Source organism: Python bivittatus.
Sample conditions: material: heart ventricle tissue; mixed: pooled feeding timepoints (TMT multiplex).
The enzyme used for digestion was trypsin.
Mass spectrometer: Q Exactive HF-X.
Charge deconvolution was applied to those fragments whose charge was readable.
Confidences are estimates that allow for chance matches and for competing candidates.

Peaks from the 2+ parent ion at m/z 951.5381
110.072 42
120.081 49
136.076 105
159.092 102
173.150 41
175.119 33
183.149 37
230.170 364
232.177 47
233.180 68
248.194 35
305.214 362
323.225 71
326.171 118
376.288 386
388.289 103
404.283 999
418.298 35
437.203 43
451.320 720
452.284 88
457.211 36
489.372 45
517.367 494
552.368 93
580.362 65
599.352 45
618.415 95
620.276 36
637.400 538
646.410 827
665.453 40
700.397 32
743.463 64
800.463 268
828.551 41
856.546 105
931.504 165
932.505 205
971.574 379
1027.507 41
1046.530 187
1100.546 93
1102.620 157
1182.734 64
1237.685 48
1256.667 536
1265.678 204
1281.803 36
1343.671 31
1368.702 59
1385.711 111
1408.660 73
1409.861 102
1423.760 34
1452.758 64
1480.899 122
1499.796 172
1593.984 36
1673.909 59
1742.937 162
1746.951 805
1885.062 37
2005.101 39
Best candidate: (tmtpro)-VIEPIDMYWK(tmtpro) (0.99)
Monoisotopic mass: 1901.0618 Da | Error: -0.1 ppm | Matched intensity: 67% | Backbone bonds with an ion: 9 of 9 | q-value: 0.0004 | Organism: Python bivittatus
Fragment matches:
mz,ion
451.320,y1 +K(tmtpro)
637.400,y2 +W
800.463,y3 +Y
931.504,y4 +M
1046.530,y5 +D
1256.667,y7 +PI
1385.711,y8 +E
404.283,b1 +(tmtpro)-V
517.367,b2 +I
646.410,b3 +E
743.463,b4 +P
856.546,b5 +I
971.574,b6 +D
1102.620,b7 +M
1265.678,b8 +Y
376.288,a1
489.372,a2
618.415,a3
828.551,a5
1237.685,a8
326.171,PID internal
457.211,PIDM internal
620.276,PIDMY internal
136.076,Imm-Y
159.092,Imm-W
305.214,intact tag